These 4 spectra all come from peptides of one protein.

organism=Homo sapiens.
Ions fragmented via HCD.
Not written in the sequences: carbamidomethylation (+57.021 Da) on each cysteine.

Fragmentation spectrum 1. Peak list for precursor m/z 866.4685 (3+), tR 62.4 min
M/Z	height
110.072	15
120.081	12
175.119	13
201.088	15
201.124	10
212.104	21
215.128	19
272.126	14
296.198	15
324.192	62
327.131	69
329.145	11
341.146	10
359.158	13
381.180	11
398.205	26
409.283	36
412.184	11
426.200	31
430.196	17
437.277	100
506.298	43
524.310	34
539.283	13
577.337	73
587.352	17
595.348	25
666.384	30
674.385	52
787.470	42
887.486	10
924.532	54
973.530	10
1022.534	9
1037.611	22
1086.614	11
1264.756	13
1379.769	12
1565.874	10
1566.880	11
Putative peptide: PNDVILATHASVDNLLHLSGLLER
Estimated confidence: 90%
Peaks accounted for: 175.119: y1, 587.352: y5, 674.385: y6, 787.470: y7, 924.532: y8, 1037.611: y9, 1379.769: y12, 1565.874: y14, 887.486: y16++, 973.530: y18++, 1086.614: y20++, 212.104: b2, 327.131: b3, 426.200: b4, 539.283: b5, 398.205: a4, 201.124: internal LS, 329.145: internal NDV, 110.072: Imm-H, 1566.880: y14 isotope

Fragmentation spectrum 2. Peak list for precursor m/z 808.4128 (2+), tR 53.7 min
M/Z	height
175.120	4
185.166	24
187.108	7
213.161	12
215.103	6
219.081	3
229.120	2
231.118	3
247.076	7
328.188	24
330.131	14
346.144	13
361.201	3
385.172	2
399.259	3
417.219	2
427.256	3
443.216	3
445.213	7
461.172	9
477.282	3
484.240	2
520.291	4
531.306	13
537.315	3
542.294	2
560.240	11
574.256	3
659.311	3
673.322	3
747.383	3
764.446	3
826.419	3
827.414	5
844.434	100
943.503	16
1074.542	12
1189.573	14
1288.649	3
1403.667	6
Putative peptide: VIDVDMVPSEGLWR
Estimated confidence: 99%
Peaks accounted for: 175.120: y1, 361.201: y2, 531.306: y4, 747.383: y6, 844.434: y7, 943.503: y8, 1074.542: y9, 1189.573: y10, 1288.649: y11, 1403.667: y12, 213.161: b2, 328.188: b3, 427.256: b4, 673.322: b6, 826.419: y7-H2O, 827.414: y7-NH3, 185.166: a2, 399.259: a4, 187.108: internal DV-CO, 215.103: internal DV, 219.081: internal DM-CO, 229.120: internal ID, 231.118: internal MV, 247.076: internal DM, 330.131: internal DVD, 346.144: internal VDM, 443.216: internal IDVD, 445.213: internal VDMV, 461.172: internal DVDM, 484.240: internal PSEGL

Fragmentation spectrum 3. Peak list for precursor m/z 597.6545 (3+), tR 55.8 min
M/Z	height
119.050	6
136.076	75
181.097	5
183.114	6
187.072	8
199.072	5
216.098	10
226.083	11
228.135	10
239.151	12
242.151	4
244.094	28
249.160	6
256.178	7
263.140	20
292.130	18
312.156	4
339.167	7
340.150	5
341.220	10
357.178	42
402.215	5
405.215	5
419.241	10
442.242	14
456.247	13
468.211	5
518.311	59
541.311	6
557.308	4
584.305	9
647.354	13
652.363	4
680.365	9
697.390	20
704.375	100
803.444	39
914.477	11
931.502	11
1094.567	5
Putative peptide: NELVQLYQVGEVRPF
Estimated confidence: 99%
Peaks accounted for: 263.140: y2, 419.241: y3, 518.311: y4, 647.354: y5, 704.375: y6, 803.444: y7, 931.502: y8, 1094.567: y9, 244.094: b2, 357.178: b3, 456.247: b4, 584.305: b5, 697.390: b6, 402.215: y3-NH3, 914.477: y8-NH3, 226.083: b2-H2O, 339.167: b3-H2O, 340.150: b3-NH3, 680.365: b6-NH3, 216.098: a2, 187.072: internal GE, 228.135: internal VQ, 242.151: internal QL, 256.178: internal VR, 292.130: internal YQ, 341.220: internal LVQ, 405.215: internal QLY, 442.242: internal GEVR, 136.076: Imm-Y

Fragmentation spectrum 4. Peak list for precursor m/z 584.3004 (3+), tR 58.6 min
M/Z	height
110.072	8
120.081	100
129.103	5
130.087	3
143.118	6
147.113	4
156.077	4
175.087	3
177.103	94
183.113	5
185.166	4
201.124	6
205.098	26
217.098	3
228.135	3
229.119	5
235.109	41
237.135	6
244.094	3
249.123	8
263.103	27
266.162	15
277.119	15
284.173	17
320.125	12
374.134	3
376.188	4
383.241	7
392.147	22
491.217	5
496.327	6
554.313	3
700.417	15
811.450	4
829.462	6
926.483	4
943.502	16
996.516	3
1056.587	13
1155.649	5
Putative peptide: GFDFEVLNEGFLVHK
Estimated confidence: 99%
Peaks accounted for: 147.113: y1, 284.173: y2, 383.241: y3, 496.327: y4, 700.417: y6, 829.462: y7, 943.502: y8, 1056.587: y9, 1155.649: y10, 205.098: b2, 320.125: b3, 129.103: y1-H2O, 130.087: y1-NH3, 266.162: y2-H2O, 811.450: y7-H2O, 926.483: y8-NH3, 177.103: a2, 201.124: internal EV-CO, 228.135: internal LN, 229.119: internal EV, 235.109: internal FD-CO, 237.135: internal VH, 244.094: internal NE, 249.123: internal FE-CO, 263.103: internal FD, 277.119: internal FE, 374.134: internal DFE-H2O, 376.188: internal FEV, 392.147: internal DFE, 491.217: internal DFEV, 110.072: Imm-H, 120.081: Imm-F

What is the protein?
Beta-1,4-glucuronyltransferase 1 (B4GAT1, O43505).

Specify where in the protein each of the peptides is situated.
PNDVILATHASVDNLLHLSGLLER (92-115), VIDVDMVPSEGLWR (225-238), NELVQLYQVGEVRPF (273-287), GFDFEVLNEGFLVHK (360-374).

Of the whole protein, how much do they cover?
68 of the 415 residues, or 16%.